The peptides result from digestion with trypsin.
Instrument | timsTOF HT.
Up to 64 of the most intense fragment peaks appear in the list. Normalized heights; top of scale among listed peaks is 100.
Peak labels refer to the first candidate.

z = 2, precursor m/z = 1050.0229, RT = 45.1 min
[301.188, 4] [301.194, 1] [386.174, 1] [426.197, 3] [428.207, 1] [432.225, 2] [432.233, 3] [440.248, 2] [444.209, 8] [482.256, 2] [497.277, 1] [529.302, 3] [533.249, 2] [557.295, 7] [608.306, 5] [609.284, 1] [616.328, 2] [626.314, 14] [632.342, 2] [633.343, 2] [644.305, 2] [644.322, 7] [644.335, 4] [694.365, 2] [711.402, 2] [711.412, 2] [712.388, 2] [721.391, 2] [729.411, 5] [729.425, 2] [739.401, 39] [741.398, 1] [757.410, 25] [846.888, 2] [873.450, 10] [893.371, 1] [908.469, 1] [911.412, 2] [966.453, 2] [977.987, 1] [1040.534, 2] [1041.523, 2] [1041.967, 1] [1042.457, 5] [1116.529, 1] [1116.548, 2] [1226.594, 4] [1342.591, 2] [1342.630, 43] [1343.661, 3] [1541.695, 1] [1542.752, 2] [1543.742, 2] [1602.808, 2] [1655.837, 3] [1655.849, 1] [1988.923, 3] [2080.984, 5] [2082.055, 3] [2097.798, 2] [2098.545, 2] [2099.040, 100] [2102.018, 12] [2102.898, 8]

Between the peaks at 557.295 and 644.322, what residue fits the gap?
Peak-to-peak difference 87.027; matches serine (S), residue mass 87.032.

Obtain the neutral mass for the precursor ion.
First m/z − 1.00728, then × 2: 2098.031 Da.

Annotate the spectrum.
301.19,y3 +PGK
432.23,y4 +M
632.34,y6 +SI
873.45,y9 +PGS
1116.53,y11 +NE
1342.63,y13 +PE
1542.75,y15 +SI
1655.84,y16 +I
977.99,y19²⁺ +IGE
444.21,b5
557.30,b6 +I
644.32,b7 +S
757.41,b8 +I
1226.59,b12
426.20,b5-H2O
626.31,b7-H2O
739.40,b8-H2O
616.33,a7
729.41,a8
1041.52,p-NH3²⁺
2099.04,p

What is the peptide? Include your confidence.
SGIGEISIPENEPGSSIMPGK (prob. 0.99)